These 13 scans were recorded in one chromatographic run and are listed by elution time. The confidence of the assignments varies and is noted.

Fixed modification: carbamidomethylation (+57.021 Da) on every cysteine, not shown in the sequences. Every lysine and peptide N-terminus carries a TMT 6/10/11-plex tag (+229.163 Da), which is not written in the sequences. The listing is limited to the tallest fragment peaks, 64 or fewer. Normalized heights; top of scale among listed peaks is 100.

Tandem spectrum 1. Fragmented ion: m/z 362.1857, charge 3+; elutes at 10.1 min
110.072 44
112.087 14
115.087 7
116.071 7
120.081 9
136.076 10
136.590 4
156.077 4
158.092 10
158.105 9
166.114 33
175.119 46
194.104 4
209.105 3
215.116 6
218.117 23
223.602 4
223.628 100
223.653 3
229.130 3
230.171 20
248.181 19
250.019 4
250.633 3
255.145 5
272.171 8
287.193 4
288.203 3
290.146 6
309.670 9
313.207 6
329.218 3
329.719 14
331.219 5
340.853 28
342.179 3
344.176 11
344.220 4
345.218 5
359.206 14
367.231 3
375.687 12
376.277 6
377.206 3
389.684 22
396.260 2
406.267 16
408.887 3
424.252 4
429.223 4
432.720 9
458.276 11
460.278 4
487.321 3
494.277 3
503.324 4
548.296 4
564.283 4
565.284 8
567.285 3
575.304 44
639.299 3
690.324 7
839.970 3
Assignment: not identified

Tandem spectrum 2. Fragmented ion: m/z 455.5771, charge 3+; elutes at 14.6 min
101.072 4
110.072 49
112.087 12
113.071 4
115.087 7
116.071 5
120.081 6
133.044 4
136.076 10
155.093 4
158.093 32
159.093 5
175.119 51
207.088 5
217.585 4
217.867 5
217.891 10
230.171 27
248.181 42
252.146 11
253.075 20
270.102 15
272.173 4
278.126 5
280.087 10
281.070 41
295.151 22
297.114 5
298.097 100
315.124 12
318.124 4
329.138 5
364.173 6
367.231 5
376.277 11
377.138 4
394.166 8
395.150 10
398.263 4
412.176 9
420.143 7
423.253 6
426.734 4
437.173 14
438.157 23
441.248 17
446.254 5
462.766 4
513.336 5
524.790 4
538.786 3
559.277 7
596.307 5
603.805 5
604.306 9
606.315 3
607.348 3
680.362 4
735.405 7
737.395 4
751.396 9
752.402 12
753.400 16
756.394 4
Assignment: not identified

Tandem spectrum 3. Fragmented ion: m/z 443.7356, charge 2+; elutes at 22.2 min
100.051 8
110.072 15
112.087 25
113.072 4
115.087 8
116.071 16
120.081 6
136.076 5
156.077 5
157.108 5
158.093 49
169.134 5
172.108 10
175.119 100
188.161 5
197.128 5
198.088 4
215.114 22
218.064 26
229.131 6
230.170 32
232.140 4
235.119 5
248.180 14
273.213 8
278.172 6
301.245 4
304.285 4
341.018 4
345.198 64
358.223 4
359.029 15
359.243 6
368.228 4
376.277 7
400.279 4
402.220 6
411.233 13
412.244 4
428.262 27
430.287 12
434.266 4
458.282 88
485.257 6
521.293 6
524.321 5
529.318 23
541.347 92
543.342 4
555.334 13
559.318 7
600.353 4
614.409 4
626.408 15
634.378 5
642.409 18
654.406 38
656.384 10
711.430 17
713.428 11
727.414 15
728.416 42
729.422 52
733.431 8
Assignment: no reliable match

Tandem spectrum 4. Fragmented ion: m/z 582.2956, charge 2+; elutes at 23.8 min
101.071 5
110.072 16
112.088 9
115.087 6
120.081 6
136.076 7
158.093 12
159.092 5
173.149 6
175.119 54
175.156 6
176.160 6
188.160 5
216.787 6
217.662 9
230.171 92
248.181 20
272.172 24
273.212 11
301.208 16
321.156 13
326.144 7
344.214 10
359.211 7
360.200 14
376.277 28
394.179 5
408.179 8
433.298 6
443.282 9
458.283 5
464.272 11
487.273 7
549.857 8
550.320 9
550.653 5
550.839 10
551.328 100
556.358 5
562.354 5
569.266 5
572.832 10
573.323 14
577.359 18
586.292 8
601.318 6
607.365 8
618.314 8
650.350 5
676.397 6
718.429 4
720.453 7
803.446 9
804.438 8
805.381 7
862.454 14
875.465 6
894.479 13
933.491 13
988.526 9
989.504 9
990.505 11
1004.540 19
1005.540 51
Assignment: EVCWGQR, probability 0.55; or other, probability 0.45
Ion assignments:
101.071 5 Imm-Q
110.072 16 ?
112.088 9 Imm-R-NH3
115.087 6 ?
120.081 6 ?
136.076 7 ?
158.093 12 y1-NH3
159.092 5 Imm-W
173.149 6 ?
175.119 54 y1
175.156 6 ?
176.160 6 ?
188.160 5 ?
216.787 6 ?
217.662 9 ?
230.171 92 whole tag
248.181 20 ?
272.172 24 ?
273.212 11 ?
301.208 16 ?
321.156 13 ?
326.144 7 ?
344.214 10 ?
359.211 7 b1
360.200 14 y3
376.277 28 ?
394.179 5 ?
408.179 8 ?
433.298 6 ?
443.282 9 ?
458.283 5 b2
464.272 11 ?
487.273 7 ?
549.857 8 ?
550.320 9 ?
550.653 5 ?
550.839 10 ?
551.328 100 ?
556.358 5 ?
562.354 5 ?
569.266 5 ?
572.832 10 ?
573.323 14 ?
577.359 18 ?
586.292 8 ?
601.318 6 ?
607.365 8 ?
618.314 8 b3
650.350 5 ?
676.397 6 ?
718.429 4 ?
720.453 7 ?
803.446 9 ?
804.438 8 ?
805.381 7 y6
862.454 14 ?
875.465 6 ?
894.479 13 ?
933.491 13 ?
988.526 9 ?
989.504 9 ?
990.505 11 ?
1004.540 19 ?
1005.540 51 ?

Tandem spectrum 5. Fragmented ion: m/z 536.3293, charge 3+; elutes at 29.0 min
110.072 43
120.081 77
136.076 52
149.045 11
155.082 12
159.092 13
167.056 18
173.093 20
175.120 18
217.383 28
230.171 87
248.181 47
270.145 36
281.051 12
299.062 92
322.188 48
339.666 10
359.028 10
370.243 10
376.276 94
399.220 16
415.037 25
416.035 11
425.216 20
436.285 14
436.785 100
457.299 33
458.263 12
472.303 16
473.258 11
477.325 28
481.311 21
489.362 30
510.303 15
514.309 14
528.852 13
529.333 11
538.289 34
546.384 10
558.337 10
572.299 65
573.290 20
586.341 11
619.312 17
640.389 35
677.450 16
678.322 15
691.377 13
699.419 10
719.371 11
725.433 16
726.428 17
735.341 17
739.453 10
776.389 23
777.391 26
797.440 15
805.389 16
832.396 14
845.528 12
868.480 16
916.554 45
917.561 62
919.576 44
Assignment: GLGELQRFTK, probability 0.30; or RPGNIYSTLK, probability 0.25; or other, probability 0.45
Ion assignments (first sequence):
110.072 43 ?
120.081 77 Imm-F
136.076 52 ?
149.045 11 ?
155.082 12 ?
159.092 13 ?
167.056 18 ?
173.093 20 ?
175.120 18 ?
217.383 28 ?
230.171 87 whole tag
248.181 47 ?
270.145 36 ?
281.051 12 ?
299.062 92 ?
322.188 48 ?
339.666 10 ?
359.028 10 ?
370.243 10 ?
376.276 94 y1
399.220 16 ?
415.037 25 ?
416.035 11 ?
425.216 20 ?
436.285 14 ?
436.785 100 ?
457.299 33 b3
458.263 12 ?
472.303 16 ?
473.258 11 ?
477.325 28 y2
481.311 21 ?
489.362 30 ?
510.303 15 ?
514.309 14 ?
528.852 13 ?
529.333 11 ?
538.289 34 ?
546.384 10 ?
558.337 10 ?
572.299 65 ?
573.290 20 ?
586.341 11 b4
619.312 17 ?
640.389 35 ?
677.450 16 ?
678.322 15 ?
691.377 13 ?
699.419 10 b5
719.371 11 ?
725.433 16 ?
726.428 17 ?
735.341 17 ?
739.453 10 ?
776.389 23 ?
777.391 26 ?
797.440 15 ?
805.389 16 ?
832.396 14 ?
845.528 12 ?
868.480 16 ?
916.554 45 ?
917.561 62 ?
919.576 44 ?
Looks chimeric with: VQPNEAVYTK/3 at m/z 536.31, with 640.389 [y3], 739.453 [y4], 797.440 [b5], 868.480 [b6]

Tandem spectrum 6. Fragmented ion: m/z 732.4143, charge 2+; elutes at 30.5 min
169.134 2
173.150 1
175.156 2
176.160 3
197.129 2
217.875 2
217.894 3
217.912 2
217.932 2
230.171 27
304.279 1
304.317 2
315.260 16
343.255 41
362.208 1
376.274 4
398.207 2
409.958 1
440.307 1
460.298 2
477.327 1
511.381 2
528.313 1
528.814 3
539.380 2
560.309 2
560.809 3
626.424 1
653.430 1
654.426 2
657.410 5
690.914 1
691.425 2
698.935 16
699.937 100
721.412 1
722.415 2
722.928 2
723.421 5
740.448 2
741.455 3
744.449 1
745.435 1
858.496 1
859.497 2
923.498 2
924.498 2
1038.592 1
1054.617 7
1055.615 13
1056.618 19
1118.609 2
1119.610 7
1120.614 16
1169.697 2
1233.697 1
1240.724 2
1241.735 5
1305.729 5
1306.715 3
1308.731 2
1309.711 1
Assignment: not identified

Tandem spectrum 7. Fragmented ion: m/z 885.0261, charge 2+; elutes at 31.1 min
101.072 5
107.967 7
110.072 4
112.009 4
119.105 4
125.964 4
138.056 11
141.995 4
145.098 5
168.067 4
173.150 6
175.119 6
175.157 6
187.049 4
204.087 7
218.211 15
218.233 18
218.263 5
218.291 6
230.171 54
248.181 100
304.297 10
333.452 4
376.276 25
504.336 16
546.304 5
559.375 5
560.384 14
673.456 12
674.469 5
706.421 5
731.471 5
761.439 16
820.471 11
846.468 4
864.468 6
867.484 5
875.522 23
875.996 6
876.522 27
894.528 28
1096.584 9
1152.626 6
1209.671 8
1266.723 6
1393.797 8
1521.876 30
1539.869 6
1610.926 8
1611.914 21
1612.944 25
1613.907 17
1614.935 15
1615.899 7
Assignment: unidentified

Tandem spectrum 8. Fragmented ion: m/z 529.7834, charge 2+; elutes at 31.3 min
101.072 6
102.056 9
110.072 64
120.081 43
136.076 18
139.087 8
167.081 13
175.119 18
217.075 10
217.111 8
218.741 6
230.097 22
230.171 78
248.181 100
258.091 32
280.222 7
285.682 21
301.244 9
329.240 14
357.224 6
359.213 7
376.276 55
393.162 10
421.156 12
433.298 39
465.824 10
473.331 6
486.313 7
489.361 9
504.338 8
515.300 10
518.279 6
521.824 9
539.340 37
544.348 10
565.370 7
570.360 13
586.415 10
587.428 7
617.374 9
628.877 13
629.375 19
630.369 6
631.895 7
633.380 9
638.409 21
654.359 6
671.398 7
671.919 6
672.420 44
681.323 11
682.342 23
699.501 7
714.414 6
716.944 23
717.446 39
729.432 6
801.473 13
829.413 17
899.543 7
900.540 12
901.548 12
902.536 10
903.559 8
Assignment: no reliable match

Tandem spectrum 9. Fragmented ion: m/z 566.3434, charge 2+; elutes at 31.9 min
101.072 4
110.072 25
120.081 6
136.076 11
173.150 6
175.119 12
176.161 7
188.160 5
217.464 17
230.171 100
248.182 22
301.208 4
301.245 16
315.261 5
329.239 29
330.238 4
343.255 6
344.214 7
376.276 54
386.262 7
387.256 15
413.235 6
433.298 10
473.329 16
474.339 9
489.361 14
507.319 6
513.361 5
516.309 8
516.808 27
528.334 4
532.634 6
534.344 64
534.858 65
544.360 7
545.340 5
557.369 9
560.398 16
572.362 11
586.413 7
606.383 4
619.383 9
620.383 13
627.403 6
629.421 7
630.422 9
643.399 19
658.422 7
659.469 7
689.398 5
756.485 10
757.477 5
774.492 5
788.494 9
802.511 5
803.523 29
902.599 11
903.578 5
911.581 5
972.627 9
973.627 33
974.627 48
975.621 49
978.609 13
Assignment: no reliable match

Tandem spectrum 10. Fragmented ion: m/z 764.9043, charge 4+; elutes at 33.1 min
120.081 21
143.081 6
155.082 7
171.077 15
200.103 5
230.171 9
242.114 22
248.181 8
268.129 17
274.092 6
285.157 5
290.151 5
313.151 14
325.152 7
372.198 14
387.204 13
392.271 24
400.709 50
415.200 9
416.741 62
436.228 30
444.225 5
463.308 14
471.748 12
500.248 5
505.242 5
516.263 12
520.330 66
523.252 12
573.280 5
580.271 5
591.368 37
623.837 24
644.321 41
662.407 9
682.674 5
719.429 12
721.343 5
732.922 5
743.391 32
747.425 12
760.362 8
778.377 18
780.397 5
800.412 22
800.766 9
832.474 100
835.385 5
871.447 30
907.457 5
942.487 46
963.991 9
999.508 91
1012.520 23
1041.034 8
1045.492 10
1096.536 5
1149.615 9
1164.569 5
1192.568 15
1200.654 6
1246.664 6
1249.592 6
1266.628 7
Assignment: no reliable match

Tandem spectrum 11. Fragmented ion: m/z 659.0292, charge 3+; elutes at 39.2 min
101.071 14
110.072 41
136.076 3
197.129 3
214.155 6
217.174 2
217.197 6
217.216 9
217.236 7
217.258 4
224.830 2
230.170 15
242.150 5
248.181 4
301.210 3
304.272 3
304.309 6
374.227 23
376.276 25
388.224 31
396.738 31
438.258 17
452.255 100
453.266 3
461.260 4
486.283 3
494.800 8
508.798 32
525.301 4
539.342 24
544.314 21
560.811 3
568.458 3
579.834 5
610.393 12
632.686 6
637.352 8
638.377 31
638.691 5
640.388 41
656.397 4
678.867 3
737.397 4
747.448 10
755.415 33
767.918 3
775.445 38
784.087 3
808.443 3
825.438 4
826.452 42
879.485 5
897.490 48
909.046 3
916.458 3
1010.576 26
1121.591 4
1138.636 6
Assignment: no peptide assigned

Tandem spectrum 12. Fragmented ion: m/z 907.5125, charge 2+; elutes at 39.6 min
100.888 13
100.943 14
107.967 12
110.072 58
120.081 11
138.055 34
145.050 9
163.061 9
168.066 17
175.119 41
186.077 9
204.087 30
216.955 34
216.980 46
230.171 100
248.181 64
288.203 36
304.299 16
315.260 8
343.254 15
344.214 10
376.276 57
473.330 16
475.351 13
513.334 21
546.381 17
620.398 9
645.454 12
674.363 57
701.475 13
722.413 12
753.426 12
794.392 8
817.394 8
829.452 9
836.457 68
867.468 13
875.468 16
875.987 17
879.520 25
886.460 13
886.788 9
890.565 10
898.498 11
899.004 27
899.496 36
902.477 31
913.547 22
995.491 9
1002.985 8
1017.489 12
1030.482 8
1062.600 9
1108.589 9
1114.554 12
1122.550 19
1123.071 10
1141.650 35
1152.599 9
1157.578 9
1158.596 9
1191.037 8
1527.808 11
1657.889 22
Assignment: no confident match

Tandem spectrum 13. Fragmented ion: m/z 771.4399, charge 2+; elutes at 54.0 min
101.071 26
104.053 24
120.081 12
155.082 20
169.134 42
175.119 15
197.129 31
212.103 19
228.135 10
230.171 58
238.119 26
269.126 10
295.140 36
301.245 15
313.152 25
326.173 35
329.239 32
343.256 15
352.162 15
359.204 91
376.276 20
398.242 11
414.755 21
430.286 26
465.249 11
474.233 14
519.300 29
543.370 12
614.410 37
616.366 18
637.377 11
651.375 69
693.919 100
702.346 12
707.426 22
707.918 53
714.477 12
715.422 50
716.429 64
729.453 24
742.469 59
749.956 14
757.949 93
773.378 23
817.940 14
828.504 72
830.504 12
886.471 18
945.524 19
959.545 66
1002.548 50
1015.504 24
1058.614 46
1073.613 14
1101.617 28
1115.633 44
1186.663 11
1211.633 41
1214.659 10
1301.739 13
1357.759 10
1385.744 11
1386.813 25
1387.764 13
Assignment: unassigned

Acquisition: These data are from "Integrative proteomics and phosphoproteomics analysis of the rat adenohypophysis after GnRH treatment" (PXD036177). The sample was taken from Rattus norvegicus. Sample details: material: adenohypophysis; multiplexed conditions: negative control and GnRH (gonadorelin) treated. Proteins were digested with trypsin. Instrument: Q Exactive HF, HCD.